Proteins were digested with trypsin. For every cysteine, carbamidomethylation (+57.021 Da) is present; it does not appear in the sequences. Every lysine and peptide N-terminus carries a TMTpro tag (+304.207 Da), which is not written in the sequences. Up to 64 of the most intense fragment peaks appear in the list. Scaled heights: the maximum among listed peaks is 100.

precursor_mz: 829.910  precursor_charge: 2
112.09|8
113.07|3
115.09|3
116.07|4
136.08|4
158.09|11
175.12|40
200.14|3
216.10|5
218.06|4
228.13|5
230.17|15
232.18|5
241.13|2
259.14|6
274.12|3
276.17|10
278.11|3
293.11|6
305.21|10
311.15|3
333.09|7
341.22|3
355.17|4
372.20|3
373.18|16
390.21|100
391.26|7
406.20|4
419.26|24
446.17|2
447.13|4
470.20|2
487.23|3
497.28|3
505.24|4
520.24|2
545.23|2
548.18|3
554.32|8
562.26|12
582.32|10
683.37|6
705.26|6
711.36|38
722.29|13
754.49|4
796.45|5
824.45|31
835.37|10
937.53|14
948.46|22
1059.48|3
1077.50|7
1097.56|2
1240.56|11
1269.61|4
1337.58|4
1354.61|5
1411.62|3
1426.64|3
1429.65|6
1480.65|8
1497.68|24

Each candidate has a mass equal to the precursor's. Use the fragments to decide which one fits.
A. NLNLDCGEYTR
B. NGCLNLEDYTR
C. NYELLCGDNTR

Selected: C, NYELLCGDNTR.

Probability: 99%
Ion assignments: 175.12 is y1, 276.17 is y2, 390.21 is y3, 505.24 is y4, 562.26 is y5, 722.29 is y6, 835.37 is y7, 948.46 is y8, 1077.50 is y9, 1240.56 is y10, 419.26 is b1, 582.32 is b2, 711.36 is b3, 824.45 is b4, 937.53 is b5, 1097.56 is b6, 1269.61 is b8, 158.09 is y1-NH3, 259.14 is y2-NH3, 372.20 is y3-H2O, 373.18 is y3-NH3, 487.23 is y4-H2O, 545.23 is y5-NH3, 705.26 is y6-NH3, 1059.48 is y9-H2O, 391.26 is a1, 554.32 is a2, 683.37 is a3, 796.45 is a4, 216.10 is int. NT, 218.06 is int. CG, 274.12 is int. LC, 293.11 is int. YE, 333.09 is int. CGD, 406.20 is int. YEL, 446.17 is int. LCGD, 447.13 is int. CGDN, 112.09 is R-NH3 immonium, 136.08 is Y immonium, 305.21 is cleaved tag